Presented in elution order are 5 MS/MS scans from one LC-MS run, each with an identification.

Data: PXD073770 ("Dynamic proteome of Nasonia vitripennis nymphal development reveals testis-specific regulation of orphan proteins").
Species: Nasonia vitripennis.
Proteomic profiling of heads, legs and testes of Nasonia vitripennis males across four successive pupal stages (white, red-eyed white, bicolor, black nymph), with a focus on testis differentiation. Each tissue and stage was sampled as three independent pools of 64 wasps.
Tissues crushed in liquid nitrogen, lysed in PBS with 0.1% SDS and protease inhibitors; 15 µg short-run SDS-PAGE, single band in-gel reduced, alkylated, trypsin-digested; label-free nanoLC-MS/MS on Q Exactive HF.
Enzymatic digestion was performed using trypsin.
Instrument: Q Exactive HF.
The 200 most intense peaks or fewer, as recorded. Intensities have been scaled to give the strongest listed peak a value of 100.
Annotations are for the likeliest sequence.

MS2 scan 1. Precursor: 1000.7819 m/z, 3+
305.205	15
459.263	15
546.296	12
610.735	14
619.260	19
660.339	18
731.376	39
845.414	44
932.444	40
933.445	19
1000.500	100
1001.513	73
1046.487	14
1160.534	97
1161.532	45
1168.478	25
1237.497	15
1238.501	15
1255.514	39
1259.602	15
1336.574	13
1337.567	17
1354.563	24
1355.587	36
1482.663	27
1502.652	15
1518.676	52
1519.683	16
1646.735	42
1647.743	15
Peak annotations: 459.26 y4 | 546.30 y5 | 660.34 y6 | 731.38 y7 | 845.41 y8 | 932.44 y9 | 1046.49 y10 | 1160.53 y11 | 1259.60 y12 | 1518.68 y15 | 1646.74 y16 | 1168.48 b11 | 1255.51 b12 | 1354.56 b13 | 1482.66 b14 | 1237.50 b12-H2O | 619.26 b12-H2O^2 | 1336.57 b13-H2O | 1337.57 b13-NH3 | 933.45 y9 iso1 | 1161.53 y11 iso1 | 1238.50 b12-H2O iso1 | 1519.68 y15 iso1 | 1647.74 y16 iso1
Rank 1: VANNDHSMGNQSVQN(deam)GSVNNSNANSGLNR (90%)

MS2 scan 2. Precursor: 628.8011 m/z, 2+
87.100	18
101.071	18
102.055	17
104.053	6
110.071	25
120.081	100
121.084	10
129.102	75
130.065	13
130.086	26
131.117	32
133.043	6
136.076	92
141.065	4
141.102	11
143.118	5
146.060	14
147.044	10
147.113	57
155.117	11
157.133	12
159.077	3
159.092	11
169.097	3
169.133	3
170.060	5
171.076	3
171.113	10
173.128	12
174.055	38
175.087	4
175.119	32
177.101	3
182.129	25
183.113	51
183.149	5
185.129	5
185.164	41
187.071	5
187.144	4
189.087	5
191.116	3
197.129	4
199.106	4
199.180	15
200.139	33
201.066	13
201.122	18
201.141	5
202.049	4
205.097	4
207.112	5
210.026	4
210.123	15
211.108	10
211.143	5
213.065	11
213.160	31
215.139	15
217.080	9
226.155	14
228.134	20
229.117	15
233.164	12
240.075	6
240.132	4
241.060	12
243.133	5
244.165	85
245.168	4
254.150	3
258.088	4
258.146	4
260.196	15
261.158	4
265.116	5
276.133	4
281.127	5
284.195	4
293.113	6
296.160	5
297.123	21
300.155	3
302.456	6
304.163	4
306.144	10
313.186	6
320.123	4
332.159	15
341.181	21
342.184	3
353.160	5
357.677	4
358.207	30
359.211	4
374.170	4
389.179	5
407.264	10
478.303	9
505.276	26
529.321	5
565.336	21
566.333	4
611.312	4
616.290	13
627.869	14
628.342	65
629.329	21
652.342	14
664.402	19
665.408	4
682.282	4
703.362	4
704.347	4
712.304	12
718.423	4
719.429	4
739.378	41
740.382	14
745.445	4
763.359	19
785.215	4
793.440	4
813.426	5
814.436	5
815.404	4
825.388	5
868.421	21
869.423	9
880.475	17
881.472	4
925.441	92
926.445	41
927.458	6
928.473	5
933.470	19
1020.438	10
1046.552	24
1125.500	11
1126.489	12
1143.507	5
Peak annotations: 147.11 y1 | 244.17 y2 | 358.21 y3 | 505.28 y4 | 652.34 y5 | 739.38 y6 | 868.42 y7 | 925.44 y8 | 1143.51 y9 | 332.16 b2 | 389.18 b3 | 129.10 y1-H2O | 130.09 y1-NH3 | 226.16 y2-H2O | 341.18 y3-NH3 | 1125.50 y9-H2O | 1126.49 y9-NH3 | 304.16 a2 | 102.06 Imm-E | 120.08 Imm-F | 159.09 Imm-W | 121.08 Imm-F iso1 | 245.17 y2 iso1 | 342.18 y3-NH3 iso1 | 359.21 y3 iso1 | 740.38 y6 iso1 | 869.42 y7 iso1 | 926.45 y8 iso1
Rank 1: LW(diox)GESFFNPK (90%)

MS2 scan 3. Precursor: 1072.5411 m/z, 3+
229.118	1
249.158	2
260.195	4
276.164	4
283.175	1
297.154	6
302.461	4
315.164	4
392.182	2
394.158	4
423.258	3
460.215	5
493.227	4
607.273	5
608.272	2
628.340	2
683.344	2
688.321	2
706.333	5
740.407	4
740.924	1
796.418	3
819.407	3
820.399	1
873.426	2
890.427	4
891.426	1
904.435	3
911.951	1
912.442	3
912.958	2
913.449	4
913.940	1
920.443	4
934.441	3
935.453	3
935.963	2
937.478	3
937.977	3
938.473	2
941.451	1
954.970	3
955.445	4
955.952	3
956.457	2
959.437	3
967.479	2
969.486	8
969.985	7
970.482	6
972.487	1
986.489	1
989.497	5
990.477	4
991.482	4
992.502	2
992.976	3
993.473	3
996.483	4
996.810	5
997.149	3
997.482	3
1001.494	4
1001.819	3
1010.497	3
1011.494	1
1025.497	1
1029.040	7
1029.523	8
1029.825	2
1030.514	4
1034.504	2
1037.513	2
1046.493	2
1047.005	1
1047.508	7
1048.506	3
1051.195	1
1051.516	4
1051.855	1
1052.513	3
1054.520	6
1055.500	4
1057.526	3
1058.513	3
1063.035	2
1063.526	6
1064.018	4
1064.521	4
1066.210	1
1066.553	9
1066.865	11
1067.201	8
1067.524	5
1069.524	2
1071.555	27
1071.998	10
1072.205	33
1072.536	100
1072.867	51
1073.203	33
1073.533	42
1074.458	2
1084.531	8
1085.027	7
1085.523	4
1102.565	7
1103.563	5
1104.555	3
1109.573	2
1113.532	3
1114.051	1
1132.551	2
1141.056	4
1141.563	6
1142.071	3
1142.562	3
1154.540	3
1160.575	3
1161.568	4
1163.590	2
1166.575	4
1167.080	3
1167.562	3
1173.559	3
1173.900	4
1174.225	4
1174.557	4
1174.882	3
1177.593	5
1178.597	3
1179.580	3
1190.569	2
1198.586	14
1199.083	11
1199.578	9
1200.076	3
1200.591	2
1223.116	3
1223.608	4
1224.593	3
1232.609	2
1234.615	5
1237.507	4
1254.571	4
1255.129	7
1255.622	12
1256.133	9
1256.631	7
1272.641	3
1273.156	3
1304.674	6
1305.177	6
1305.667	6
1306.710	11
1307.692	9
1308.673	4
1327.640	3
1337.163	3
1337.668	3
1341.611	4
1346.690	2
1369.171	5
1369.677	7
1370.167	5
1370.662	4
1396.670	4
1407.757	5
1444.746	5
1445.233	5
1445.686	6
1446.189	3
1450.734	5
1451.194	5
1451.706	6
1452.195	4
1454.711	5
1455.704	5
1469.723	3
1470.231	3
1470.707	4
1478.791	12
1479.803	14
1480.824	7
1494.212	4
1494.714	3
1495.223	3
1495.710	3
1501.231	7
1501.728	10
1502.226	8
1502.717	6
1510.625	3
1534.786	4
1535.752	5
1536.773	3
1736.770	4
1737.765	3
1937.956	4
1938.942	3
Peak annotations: 1069.52 y9 | 1198.59 y10 | 1455.70 y12 | 1937.96 y17 | 969.49 y17^2 | 1084.53 y19^2 | 1141.06 y20^2 | 1255.13 y22^2 | 1304.67 y23^2 | 1369.17 y24^2 | 1450.73 y25^2 | 967.48 y25^3 | 1501.23 y26^2 | 315.16 b3 | 607.27 b5 | 706.33 b6 | 934.44 b8 | 1051.52 y9-H2O | 1308.67 y11-H2O | 819.41 y14-H2O^2 | 911.95 y16-H2O^2 | 912.44 y16-NH3^2 | 937.48 y17-CH4SO^2 | 1025.50 y18-NH3^2 | 1132.55 y20-NH3^2 | 1223.12 y22-CH4SO^2 | 297.15 b3-H2O | 460.22 b4-H2O | 688.32 b6-H2O | 1029.52 b9-H2O | 1030.51 b9-NH3 | 1066.21 prec-H2O^3 | 283.18 int PGK | 392.18 int YEV | 394.16 int TYE | 493.23 int VTYE | 608.27 b5 iso1 | 937.98 y17-CH4SO^2 iso1 | 938.47 y17-CH4SO^2 iso2 | 969.99 y17^2 iso1 | 970.48 y17^2 iso2 | 1052.51 y9-H2O iso1 | 1066.55 prec-H2O^3 iso1 | 1085.03 y19^2 iso1 | 1085.52 y19^2 iso2 | 1141.56 y20^2 iso1 | 1142.07 y20^2 iso2 | 1223.61 y22-CH4SO^2 iso1 | 1255.62 y22^2 iso1 | 1256.13 y22^2 iso2 | 1256.63 y22^2 iso3 | 1305.18 y23^2 iso1 | 1369.68 y24^2 iso1 | 1501.73 y26^2 iso1 | 1502.23 y26^2 iso2 | 1502.72 y26^2 iso3
Rank 1: NVTYEVIDITEPGKEAEKEYM(ox)QLNSVAK at M+1 (90%)

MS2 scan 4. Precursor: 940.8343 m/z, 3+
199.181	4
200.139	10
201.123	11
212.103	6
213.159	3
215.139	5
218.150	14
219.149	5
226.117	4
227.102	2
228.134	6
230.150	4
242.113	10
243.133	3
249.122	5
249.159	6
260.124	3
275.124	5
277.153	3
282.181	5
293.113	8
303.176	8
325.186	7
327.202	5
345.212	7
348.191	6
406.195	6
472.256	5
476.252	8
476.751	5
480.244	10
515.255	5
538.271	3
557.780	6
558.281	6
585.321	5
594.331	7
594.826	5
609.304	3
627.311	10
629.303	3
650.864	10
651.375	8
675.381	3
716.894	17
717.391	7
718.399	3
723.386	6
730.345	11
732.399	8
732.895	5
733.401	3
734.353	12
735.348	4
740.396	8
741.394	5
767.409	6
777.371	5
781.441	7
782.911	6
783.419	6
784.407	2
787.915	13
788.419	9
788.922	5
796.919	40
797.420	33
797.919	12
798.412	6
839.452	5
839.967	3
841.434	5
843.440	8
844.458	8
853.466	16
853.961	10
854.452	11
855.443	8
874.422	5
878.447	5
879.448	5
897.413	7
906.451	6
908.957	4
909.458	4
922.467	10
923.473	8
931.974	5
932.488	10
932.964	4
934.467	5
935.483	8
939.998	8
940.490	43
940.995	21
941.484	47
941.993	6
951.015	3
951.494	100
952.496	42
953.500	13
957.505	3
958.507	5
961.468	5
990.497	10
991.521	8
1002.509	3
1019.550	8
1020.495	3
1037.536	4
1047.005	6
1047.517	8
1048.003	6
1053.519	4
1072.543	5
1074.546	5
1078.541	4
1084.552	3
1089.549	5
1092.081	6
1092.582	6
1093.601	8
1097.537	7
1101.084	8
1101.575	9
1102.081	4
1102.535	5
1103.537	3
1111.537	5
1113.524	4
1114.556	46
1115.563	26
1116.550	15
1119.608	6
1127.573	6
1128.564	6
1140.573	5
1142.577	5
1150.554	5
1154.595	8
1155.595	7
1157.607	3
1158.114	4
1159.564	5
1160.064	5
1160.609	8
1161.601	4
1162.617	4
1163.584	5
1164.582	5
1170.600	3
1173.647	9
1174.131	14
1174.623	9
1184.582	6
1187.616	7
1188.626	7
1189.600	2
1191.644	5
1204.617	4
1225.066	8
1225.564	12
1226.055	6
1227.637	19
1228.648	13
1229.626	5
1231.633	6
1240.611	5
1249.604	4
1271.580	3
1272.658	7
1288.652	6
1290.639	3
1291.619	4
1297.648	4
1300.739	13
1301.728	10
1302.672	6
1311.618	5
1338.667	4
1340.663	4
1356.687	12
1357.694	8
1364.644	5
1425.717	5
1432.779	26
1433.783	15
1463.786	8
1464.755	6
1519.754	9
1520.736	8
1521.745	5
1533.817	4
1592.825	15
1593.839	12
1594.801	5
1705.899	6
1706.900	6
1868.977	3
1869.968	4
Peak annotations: 218.15 y2 | 480.24 y4 | 627.31 y5 | 740.40 y6 | 854.45 y7 | 951.49 y8 | 476.25 y8^2 | 1114.56 y9 | 557.78 y9^2 | 1227.64 y10 | 1356.69 y11 | 1519.75 y12 | 957.51 y16^2 | 1092.08 y18^2 | 1173.65 y19^2 | 906.45 b7 | 1019.55 b8 | 594.33 b10^2 | 1300.74 b11 | 650.86 b11^2 | 1463.79 b12 | 732.40 b12^2 | 1592.83 b13 | 796.92 b13^2 | 1705.90 b14 | 853.47 b14^2 | 1868.98 b15 | 1170.60 b19^2 | 200.14 y2-H2O | 201.12 y2-NH3 | 609.30 y5-H2O | 934.47 y8-NH3 | 1097.54 y9-NH3 | 1338.67 y11-H2O | 843.44 y14-H2O^2 | 1002.51 b8-NH3 | 585.32 b10-H2O^2 | 723.39 b12-H2O^2 | 787.92 b13-H2O^2 | 844.46 b14-H2O^2 | 940.49 prec^3 | 212.10 int PN | 215.14 int EI-CO | 228.13 int NL | 230.15 int TK | 243.13 int EI | 249.16 int YI-CO | 277.15 int YI | 282.18 int LPA | 293.11 int YE | 325.19 int PNL | 348.19 int AIY | 406.20 int IYE | 472.26 int PNLF | 734.35 int PNLFFD | 476.75 y8^2 iso1 | 558.28 y9^2 iso1 | 732.90 b12^2 iso1 | 733.40 b12^2 iso2 | 741.39 y6 iso1 | 788.42 b13-H2O^2 iso1 | 788.92 b13-H2O^2 iso2 | 797.42 b13^2 iso1 | 797.92 b13^2 iso2 | 853.96 b14^2 iso1 | 952.50 y8 iso1 | 953.50 y8 iso2 | 1092.58 y18^2 iso1 | 1115.56 y9 iso1 | 1228.65 y10 iso1 | 1357.69 y11 iso1 | 1593.84 b13 iso1 | 1706.90 b14 iso1 | 1869.97 b15 iso1
Rank 1: EDTKYIRLPAIYEIYPNLFFDAK at M+1 (99%)

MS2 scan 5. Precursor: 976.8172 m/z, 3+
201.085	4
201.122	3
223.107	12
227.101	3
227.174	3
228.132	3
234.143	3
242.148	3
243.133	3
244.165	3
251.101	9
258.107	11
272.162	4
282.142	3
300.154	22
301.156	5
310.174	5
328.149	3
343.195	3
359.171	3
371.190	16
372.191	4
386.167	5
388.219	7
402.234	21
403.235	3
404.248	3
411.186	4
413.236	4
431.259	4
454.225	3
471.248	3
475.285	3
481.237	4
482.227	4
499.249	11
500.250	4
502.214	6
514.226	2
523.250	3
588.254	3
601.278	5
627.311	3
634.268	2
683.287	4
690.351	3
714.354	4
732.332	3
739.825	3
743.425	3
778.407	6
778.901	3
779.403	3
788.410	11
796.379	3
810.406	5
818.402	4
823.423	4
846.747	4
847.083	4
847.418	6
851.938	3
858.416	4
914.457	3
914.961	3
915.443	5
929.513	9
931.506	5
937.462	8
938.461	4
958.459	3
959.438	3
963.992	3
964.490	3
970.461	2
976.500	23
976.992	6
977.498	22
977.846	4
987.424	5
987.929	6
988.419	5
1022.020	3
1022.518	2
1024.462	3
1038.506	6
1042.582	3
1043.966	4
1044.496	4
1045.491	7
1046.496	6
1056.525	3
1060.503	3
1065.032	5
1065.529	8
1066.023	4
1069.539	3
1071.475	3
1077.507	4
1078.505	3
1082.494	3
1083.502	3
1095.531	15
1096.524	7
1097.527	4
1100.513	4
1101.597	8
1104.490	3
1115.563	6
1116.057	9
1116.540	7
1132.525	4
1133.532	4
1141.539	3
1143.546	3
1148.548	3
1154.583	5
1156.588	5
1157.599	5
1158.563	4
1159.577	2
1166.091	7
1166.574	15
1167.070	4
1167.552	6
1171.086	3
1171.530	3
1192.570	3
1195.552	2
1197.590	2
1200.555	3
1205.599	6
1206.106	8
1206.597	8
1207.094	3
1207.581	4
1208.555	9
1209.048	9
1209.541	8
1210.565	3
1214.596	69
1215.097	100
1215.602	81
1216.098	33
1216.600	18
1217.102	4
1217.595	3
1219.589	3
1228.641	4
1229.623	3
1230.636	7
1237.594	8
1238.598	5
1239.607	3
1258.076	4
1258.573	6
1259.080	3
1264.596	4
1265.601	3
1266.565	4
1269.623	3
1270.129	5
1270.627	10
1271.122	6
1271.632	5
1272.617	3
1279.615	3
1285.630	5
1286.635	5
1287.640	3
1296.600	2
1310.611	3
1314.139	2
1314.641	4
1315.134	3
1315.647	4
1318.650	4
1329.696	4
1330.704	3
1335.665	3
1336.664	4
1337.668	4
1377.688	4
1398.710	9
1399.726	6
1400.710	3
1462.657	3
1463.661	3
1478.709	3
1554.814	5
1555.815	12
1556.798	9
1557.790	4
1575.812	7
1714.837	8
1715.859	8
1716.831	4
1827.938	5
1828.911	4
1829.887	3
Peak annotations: 310.17 y2 | 823.42 y6 | 1156.59 y9 | 1285.63 y10 | 1398.71 y11 | 1554.81 y13 | 1714.84 y14 | 1827.94 y15 | 914.46 y15^2 | 963.99 y16^2 | 1065.03 y18^2 | 1115.56 y19^2 | 1166.09 y20^2 | 1214.60 y21^2 | 1314.14 y23^2 | 938.46 y25^3 | 300.15 b3 | 371.19 b4 | 499.25 b5 | 1056.53 y18-NH3^2 | 1205.60 y21-H2O^2 | 1269.62 y22-H2O^2 | 1270.13 y22-NH3^2 | 282.14 b3-H2O | 481.24 b5-H2O | 482.23 b5-NH3 | 1082.49 b11-NH3 | 1171.09 b22-H2O^2 | 272.16 a3 | 343.20 a4 | 970.46 prec-NH3^3 | 258.11 int GEA | 386.17 int GEAQ | 502.21 int PTTSD | 601.28 int PTTSDV | 301.16 b3 iso1 | 372.19 b4 iso1 | 500.25 b5 iso1 | 914.96 y15^2 iso1 | 964.49 y16^2 iso1 | 1065.53 y18^2 iso1 | 1066.02 y18^2 iso2 | 1083.50 b11-NH3 iso1 | 1116.06 y19^2 iso1 | 1157.60 y9 iso1 | 1206.11 y21-H2O^2 iso1 | 1206.60 y21-H2O^2 iso2 | 1207.09 y21-H2O^2 iso3 | 1215.10 y21^2 iso1 | 1215.60 y21^2 iso2 | 1216.10 y21^2 iso3 | 1270.63 y22-NH3^2 iso1 | 1271.12 y22-NH3^2 iso2 | 1271.63 y22-NH3^2 iso3 | 1286.64 y10 iso1 | 1287.64 y10 iso2 | 1314.64 y23^2 iso1 | 1315.13 y23^2 iso2 | 1555.82 y13 iso1
Rank 1: LGEAQPTTSDVIC(cam)GVIESFVRVEEYK at M+2 (98%)